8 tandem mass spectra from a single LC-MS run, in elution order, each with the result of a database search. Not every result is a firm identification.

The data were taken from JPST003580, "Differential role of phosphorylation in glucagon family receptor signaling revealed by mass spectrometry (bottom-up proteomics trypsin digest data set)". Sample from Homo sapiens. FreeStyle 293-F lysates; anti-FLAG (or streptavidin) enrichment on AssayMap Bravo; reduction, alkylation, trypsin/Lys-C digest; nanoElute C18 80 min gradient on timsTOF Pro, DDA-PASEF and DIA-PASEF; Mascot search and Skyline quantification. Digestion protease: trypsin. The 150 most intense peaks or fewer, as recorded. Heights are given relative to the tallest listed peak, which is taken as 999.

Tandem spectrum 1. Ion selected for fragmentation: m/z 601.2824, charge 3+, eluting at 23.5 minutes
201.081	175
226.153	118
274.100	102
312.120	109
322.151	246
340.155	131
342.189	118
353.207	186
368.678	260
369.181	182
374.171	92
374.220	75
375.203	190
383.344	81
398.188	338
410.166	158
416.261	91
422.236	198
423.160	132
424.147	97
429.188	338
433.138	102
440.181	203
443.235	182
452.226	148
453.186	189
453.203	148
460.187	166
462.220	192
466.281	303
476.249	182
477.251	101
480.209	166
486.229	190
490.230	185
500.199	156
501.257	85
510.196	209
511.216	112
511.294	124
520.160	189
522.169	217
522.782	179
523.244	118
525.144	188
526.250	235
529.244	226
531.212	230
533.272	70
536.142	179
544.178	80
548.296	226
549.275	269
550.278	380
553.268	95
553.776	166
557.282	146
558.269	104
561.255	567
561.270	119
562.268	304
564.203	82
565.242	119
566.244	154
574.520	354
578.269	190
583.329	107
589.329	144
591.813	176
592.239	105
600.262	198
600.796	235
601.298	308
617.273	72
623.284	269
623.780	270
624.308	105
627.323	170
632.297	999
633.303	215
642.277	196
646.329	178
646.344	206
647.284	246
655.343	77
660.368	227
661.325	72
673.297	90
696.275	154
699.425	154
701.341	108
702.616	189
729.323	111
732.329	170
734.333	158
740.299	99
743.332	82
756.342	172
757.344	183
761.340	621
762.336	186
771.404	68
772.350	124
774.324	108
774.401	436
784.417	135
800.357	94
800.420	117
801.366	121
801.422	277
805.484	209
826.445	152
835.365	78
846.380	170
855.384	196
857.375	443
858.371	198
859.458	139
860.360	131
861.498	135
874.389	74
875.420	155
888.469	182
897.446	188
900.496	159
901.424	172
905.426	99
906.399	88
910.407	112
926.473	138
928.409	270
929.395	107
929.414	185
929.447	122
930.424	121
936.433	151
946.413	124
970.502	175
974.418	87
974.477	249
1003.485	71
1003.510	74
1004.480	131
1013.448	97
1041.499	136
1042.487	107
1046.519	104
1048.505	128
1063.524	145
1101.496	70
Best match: [Carbamidomethyl]-RQEEEAGALEAGEEAR - 0.25
Fragment matches: 342.189 b(2)+, 375.203 y(3)+, 429.188 b(7)++, 443.235 a(3)+, 486.229 y(4)-H2O+, 561.270 y(5)+, 632.297 y(6)+, 633.303 y(6)+ 13C, 729.323 b(5)+, 743.332 y(7)-H2O+, 761.340 y(7)+, 800.357 b(6)+, 857.375 b(7)+, 858.371 b(7)+ 13C, 901.424 precursor++, 910.407 b(8)-H2O+, 928.409 b(8)+, 929.414 b(8)+ 13C, 930.424 b(8)+ 13C2, 1041.499 b(9)+

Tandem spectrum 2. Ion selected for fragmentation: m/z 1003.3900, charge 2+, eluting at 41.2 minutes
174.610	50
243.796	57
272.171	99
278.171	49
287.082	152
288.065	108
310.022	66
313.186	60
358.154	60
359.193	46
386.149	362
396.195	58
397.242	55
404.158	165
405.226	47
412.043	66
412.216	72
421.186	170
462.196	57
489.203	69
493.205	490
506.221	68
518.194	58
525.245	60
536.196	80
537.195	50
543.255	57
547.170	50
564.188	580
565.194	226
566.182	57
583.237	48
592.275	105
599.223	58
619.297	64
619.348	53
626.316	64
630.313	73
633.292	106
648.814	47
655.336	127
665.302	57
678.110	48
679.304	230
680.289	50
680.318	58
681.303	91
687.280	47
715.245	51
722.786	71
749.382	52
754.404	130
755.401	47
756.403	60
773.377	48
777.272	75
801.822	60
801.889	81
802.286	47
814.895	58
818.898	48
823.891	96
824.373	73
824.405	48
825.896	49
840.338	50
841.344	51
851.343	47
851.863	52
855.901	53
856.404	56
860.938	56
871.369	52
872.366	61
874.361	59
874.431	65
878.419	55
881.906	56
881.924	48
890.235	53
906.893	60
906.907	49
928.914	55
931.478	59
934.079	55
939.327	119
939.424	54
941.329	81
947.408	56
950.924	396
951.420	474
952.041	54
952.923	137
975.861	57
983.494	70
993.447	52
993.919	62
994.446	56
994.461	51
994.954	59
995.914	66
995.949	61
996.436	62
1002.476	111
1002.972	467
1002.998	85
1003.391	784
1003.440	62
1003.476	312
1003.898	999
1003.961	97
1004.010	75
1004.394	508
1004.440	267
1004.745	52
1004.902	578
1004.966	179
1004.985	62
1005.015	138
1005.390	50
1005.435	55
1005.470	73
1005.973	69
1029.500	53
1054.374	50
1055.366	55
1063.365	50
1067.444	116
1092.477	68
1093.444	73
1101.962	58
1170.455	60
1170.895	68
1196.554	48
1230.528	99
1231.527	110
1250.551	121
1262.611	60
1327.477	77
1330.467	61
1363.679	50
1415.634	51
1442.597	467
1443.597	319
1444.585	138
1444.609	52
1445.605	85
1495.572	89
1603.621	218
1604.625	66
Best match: [Carbamidomethyl]-C[Carbamidomethyl]SVC[Carbamidomethyl]PDYDLC[Carbamidomethyl]SVC[Carbamidomethyl]EGK - 0.40
Fragment matches: 287.082 b(2)-H2O+, 386.149 b(3)-H2O+, 404.158 b(3)+, 493.205 y(4)+, 536.196 a(4)+, 537.195 a(4)+ 13C, 564.188 b(4)+, 565.194 b(4)+ 13C, 592.275 y(5)+, 679.304 y(6)+, 801.822 y(13)++, 851.343 y(14)++, 939.327 b(7)+, 1003.391 precursor++, 1003.898 precursor++ 13C, 1004.394 precursor++ 13C2, 1004.902 precursor++ 13C3, 1067.444 y(9)+, 1327.477 b(10)+, 1442.597 y(12)+, 1443.597 y(12)+ 13C, 1444.609 y(12)+ 13C2, 1445.605 y(12)+ 13C3, 1495.572 b(12)-H2O+

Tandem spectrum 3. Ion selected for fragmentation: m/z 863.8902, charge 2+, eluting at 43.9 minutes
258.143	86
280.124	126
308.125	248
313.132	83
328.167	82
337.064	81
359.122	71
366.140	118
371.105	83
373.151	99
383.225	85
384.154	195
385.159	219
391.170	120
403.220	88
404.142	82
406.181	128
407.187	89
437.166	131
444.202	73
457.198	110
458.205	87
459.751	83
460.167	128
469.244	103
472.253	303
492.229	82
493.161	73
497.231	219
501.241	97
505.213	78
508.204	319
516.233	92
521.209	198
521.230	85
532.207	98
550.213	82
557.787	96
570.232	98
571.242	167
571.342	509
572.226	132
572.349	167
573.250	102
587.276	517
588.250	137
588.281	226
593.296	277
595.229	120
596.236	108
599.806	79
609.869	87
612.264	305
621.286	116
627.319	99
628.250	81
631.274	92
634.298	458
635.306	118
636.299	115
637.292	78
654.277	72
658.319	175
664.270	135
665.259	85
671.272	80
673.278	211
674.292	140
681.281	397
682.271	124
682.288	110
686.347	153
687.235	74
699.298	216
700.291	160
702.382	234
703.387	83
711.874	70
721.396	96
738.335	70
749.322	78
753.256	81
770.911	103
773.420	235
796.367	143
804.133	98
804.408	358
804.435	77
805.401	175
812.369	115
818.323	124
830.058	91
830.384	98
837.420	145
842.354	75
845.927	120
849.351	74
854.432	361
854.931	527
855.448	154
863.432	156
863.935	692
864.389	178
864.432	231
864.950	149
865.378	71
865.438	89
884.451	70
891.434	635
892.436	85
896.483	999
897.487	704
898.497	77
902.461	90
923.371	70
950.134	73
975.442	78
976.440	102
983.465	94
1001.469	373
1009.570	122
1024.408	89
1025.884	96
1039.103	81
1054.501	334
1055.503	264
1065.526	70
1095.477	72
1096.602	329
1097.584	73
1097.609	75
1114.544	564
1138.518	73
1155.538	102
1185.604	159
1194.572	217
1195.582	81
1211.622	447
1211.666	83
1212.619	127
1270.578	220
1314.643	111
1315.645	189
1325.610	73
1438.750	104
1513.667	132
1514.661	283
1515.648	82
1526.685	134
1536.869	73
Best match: [Carbamidomethyl]-GVNEDTYSGILDC[Carbamidomethyl]AR - 0.70
Fragment matches: 328.167 b(3)+, 406.181 y(3)+, 457.198 b(4)+, 521.209 y(4)+, 572.226 b(5)+, 634.298 y(5)+, 635.306 y(5)+ 13C, 673.278 b(6)+, 804.408 y(7)+, 818.323 b(7)-H2O+, 891.434 y(8)+, 892.436 y(8)+ 13C, 923.371 b(8)+, 1054.501 y(9)+, 1055.503 y(9)+ 13C, 1138.518 y(10)-NH3+, 1155.538 y(10)+, 1270.578 y(11)+, 1513.667 y(13)+

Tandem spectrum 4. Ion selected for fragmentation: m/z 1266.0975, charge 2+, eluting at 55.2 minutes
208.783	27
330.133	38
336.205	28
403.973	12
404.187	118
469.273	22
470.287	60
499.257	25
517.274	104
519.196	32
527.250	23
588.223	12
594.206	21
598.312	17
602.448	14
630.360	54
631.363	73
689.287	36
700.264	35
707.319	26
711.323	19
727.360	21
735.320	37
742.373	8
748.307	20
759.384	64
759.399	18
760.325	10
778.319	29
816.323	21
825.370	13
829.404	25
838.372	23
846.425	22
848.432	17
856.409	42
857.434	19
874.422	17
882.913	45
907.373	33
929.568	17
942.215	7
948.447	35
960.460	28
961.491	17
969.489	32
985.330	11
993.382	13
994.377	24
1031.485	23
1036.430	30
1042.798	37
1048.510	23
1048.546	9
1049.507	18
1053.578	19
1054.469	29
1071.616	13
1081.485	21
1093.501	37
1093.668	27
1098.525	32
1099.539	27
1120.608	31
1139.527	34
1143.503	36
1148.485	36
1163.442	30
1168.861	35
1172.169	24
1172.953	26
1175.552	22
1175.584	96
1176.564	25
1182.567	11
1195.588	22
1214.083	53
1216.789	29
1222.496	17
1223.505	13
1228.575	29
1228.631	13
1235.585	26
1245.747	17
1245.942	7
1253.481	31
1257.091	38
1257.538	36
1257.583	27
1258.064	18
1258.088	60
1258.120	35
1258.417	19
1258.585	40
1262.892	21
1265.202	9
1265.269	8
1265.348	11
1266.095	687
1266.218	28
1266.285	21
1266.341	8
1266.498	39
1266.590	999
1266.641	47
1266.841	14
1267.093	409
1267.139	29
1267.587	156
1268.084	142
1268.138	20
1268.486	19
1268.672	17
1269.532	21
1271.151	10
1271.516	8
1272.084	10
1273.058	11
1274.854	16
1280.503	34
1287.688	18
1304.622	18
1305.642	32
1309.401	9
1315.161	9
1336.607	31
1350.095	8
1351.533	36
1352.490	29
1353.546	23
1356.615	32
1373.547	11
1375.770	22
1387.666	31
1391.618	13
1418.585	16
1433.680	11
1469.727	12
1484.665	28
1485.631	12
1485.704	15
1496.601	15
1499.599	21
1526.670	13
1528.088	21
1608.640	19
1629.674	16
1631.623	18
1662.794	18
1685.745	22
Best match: [Carbamidomethyl]-LGQLEEELEEEQSNSELLNDR - 0.75
Fragment matches: 404.187 y(3)+, 469.273 b(4)+, 499.257 y(4)-H2O+, 517.274 y(4)+, 598.312 b(5)+, 630.360 y(5)+, 727.360 b(6)+, 742.373 y(6)-NH3+, 759.399 y(6)+, 829.404 y(7)-NH3+, 846.425 y(7)+, 856.409 b(7)+, 960.460 y(8)+, 969.489 b(8)+, 1081.485 b(9)-NH3+, 1098.525 b(9)+, 1143.503 y(19)-H2O++, 1175.552 y(10)+, 1176.564 y(10)+ 13C, 1257.091 precursor-H2O++, 1257.583 precursor-H2O++ 13C, 1258.088 precursor-H2O++ 13C2, 1258.585 precursor-H2O++ 13C3, 1266.095 precursor++, 1304.622 y(11)+, 1356.615 b(11)+, 1484.665 b(12)+, 1685.745 b(14)+

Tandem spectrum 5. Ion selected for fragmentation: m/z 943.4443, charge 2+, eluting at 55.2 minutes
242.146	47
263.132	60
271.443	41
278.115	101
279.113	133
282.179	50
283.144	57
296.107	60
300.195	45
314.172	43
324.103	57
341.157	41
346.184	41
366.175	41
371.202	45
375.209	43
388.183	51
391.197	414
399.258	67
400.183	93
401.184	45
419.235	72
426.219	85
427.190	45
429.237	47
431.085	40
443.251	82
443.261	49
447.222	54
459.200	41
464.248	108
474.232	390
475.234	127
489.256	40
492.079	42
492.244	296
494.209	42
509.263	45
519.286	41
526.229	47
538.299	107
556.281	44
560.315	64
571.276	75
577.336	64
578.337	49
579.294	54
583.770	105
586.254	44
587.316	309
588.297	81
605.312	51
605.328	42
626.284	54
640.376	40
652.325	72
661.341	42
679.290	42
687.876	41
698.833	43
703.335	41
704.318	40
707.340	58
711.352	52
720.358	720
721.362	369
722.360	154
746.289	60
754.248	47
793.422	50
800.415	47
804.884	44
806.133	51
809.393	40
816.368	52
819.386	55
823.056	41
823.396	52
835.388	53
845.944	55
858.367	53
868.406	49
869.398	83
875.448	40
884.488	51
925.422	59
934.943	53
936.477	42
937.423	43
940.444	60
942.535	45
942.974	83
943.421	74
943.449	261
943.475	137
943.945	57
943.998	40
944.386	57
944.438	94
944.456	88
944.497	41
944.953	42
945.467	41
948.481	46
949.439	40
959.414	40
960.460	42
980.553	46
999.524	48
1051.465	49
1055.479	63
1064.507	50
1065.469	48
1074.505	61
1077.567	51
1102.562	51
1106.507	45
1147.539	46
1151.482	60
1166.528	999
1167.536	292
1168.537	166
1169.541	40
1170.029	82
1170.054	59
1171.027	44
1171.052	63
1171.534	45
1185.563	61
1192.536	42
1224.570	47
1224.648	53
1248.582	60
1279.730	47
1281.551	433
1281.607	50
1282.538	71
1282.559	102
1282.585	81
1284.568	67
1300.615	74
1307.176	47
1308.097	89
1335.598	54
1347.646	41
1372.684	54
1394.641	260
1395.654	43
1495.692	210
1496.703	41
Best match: [Carbamidomethyl]-YGLTLDPEADSEYLSR - 0.75
Fragment matches: 278.115 b(2)+, 391.197 b(3)+, 443.251 internal LTLD, 464.248 a(4)+, 474.232 b(4)-H2O+, 475.234 b(4)-H2O+ 13C, 492.244 b(4)+, 526.229 y(9)-H2O++, 538.299 y(4)+, 577.336 a(5)+, 578.337 a(5)+ 13C, 583.770 y(10)++, 587.316 b(5)-H2O+, 605.328 b(5)+, 720.358 b(6)+, 721.362 b(6)+ 13C, 722.360 b(6)+ 13C2, 804.884 y(14)++, 869.398 y(7)+, 934.943 precursor-NH3++, 940.444 y(8)+, 943.449 precursor++, 943.945 precursor++ 13C, 1051.465 y(9)-H2O+, 1166.528 y(10)+, 1167.536 y(10)+ 13C, 1168.537 y(10)+ 13C2, 1169.541 y(10)+ 13C3, 1281.551 y(11)+, 1282.559 y(11)+ 13C, 1394.641 y(12)+, 1395.654 y(12)+ 13C, 1495.692 y(13)+, 1496.703 y(13)+ 13C

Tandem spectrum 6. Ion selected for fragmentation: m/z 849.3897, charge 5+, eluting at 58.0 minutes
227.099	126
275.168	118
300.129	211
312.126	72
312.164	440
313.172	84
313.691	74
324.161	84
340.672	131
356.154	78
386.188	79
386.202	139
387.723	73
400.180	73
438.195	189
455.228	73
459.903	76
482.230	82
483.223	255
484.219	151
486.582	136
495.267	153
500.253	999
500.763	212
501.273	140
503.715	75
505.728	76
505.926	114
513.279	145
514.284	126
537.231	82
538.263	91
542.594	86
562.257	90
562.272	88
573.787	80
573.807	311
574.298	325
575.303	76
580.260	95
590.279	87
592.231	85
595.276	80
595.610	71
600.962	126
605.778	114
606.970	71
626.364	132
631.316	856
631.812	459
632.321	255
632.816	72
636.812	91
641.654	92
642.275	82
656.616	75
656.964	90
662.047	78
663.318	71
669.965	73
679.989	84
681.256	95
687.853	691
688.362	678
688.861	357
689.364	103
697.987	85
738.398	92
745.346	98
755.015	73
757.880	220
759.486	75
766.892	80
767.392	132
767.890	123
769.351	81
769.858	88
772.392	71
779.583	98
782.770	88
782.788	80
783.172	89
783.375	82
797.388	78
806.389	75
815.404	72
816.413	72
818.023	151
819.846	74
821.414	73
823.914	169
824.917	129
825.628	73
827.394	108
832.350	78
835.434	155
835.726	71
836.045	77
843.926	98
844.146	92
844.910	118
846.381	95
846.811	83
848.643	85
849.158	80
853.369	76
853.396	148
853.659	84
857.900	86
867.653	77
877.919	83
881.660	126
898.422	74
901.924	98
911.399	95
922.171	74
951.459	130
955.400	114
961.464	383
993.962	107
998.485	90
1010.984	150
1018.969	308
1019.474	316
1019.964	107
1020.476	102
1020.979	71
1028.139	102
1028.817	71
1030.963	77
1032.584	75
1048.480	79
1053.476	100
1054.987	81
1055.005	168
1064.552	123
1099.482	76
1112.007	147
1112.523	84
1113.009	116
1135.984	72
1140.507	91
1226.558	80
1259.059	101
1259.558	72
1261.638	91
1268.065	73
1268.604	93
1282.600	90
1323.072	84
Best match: MAEGSQSAPEAGNDM[Oxidation]GNDDAIGGNVSKYIVLPTGYC[Carbamidomethyl]GQPKK - 0.30 / DVLPSSGLC[Carbamidomethyl]QEAAAVEKTDSETM[Oxidation]HGPPFQEGKTNYSC[Carbamidomethyl]GK via the M+1 peak - 0.05
More than one peptide fits the precursor and some of the fragments.
Fragment matches for the leading candidate: 783.172 y(38)^5, 783.375 y(38)^5 13C

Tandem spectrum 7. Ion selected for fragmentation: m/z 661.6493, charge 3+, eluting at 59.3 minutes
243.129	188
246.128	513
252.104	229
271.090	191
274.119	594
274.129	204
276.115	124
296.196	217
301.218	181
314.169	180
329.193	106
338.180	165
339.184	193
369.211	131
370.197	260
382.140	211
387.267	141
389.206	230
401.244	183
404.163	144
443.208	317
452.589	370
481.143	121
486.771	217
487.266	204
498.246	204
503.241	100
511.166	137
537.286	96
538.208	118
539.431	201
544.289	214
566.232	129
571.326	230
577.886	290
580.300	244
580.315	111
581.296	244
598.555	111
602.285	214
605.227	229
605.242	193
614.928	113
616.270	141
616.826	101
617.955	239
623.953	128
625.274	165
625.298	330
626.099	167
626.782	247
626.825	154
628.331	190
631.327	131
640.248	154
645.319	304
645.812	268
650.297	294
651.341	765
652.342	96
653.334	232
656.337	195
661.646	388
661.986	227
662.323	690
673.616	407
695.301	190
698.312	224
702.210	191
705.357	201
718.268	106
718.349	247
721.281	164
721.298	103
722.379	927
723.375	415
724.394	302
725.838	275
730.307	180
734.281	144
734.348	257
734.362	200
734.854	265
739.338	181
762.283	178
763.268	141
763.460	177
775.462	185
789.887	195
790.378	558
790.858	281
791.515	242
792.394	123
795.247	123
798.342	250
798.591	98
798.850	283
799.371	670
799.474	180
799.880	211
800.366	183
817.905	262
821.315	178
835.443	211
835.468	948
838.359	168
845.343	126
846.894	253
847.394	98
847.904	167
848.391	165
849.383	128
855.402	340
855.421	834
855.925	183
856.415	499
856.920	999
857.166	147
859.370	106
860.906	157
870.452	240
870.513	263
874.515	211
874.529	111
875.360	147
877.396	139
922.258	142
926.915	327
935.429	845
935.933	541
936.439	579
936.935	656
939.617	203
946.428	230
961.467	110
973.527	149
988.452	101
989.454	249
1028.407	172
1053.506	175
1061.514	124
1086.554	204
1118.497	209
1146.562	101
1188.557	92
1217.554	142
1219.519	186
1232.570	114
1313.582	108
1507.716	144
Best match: IC[Carbamidomethyl]LEYW[Dioxidation]NHLAAELYR - 0.85
Molecular formula: C90H131N23O26S | Monoisotopic mass: 1981.9356 Da | Precursor error: -4.8 ppm | Species: Homo sapiens
Fragment matches: 246.128 a(2)+, 274.119 b(2)+, 314.169 internal AEL, 338.180 y(2)+, 486.771 y(8)++, 498.246 b(4)-H2O+, 566.232 b(8)-NH3++, 580.300 y(4)+, 623.953 y(14)+++, 651.341 y(5)+, 652.342 y(5)+ 13C, 661.646 precursor+++, 705.357 y(6)-NH3+, 722.379 y(6)+, 725.838 y(11)-NH3++, 734.348 y(11)++, 734.854 y(11)++ 13C, 835.468 y(7)+, 846.894 y(13)-NH3++, 847.394 y(13)-NH3++ 13C, 855.421 y(13)++, 855.925 y(13)++ 13C, 926.915 y(14)-NH3++, 935.429 y(14)++, 935.933 y(14)++ 13C, 936.439 y(14)++ 13C2, 936.935 y(14)++ 13C3, 1086.554 y(9)+

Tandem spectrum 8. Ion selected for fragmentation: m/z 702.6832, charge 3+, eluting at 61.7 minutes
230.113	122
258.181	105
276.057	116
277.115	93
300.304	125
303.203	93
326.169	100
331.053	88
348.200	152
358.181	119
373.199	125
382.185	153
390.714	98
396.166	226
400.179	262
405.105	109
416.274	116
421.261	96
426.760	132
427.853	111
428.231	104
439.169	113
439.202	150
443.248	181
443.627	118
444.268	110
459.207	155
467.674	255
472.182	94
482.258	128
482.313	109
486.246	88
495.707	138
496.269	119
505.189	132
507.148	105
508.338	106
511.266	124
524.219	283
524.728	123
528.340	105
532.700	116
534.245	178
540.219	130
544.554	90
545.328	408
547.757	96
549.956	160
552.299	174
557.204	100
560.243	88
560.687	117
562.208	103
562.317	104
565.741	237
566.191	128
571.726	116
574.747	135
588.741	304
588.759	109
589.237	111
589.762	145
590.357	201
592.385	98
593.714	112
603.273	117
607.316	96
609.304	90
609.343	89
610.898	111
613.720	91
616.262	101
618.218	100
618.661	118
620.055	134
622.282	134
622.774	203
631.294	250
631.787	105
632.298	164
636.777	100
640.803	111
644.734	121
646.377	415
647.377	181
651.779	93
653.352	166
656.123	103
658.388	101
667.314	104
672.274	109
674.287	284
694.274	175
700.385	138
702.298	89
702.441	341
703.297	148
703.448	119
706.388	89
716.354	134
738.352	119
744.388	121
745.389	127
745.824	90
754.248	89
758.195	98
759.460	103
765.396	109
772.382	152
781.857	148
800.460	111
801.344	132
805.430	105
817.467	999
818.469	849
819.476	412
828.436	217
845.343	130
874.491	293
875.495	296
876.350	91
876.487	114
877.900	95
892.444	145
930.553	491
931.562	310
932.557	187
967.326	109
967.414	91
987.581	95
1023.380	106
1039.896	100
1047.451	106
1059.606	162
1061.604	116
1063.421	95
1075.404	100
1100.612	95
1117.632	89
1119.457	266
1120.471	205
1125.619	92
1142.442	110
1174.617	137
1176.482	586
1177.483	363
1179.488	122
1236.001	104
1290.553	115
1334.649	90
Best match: IPHFGYC[Carbamidomethyl]DEIDLTE[Carbamidomethyl]LVK - 0.20 / [Carbamidomethyl]-IPHFGYC[Carbamidomethyl]DEIDLTELVK - 0.10 / IPH[Carbamidomethyl]FGYC[Carbamidomethyl]DEIDLTELVK - 0.05
The peaks do not settle the modification site.
Fragment matches for the leading candidate: 348.200 b(3)+, 358.181 b(6)++, 495.707 b(8)++, 545.328 y(4)+, 552.299 b(5)+, 607.316 y(10)-H2O++, 646.377 y(5)+, 647.377 y(5)+ 13C, 674.287 b(11)++, 759.460 y(6)+, 874.491 y(7)+, 875.495 y(7)+ 13C, 987.581 y(8)+, 1119.457 b(9)+